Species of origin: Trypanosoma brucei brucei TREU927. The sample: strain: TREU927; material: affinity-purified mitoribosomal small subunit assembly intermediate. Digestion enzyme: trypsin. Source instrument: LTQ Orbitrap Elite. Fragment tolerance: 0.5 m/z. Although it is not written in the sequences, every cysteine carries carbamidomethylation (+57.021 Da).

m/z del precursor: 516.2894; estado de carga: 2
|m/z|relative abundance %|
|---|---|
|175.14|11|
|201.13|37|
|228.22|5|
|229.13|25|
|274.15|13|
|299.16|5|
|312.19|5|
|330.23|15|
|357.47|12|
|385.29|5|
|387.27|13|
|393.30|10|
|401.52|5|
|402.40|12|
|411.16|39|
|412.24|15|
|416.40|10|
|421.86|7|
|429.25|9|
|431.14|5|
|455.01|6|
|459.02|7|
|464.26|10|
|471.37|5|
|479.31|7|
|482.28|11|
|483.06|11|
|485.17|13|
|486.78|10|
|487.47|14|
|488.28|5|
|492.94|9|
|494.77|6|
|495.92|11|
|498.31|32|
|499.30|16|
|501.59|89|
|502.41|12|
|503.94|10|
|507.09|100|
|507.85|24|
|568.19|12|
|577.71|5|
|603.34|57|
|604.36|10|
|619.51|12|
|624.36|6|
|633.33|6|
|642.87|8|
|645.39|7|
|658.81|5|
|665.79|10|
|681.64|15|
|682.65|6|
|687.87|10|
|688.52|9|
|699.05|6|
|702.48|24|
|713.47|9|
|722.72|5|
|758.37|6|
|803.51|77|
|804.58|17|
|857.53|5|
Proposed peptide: DITVSELVR [high, 99%]
Modified residues: none | Molecular formula: C44H78N12O16 | Calculated monoisotopic mass: 1030.5659 Da | Explained intensity: 54% | From protein: Stomatin-like protein, putative (Tb05.29K2.700, Q57VW1) | Location: 321-329 | Taxon: Trypanosoma brucei
Peak annotations:
p-H2O++: 507.09
y(7): 803.51
y(5): 603.34
b(4)-H2O: 411.16
a(2): 201.13
b(5)-H2O: 498.31
b(2): 229.13
y(6): 702.48
y(7) isotope: 804.58
b(4)-H2O isotope: 412.24
b(3): 330.23
y(2): 274.15
y(3): 387.27
y(7)++: 402.40
y(1): 175.14
y(5) isotope: 604.36
b(4): 429.25
b(6): 645.39
y(8)++: 459.02
b(7): 758.37
b(3)-H2O: 312.19
b(8): 857.53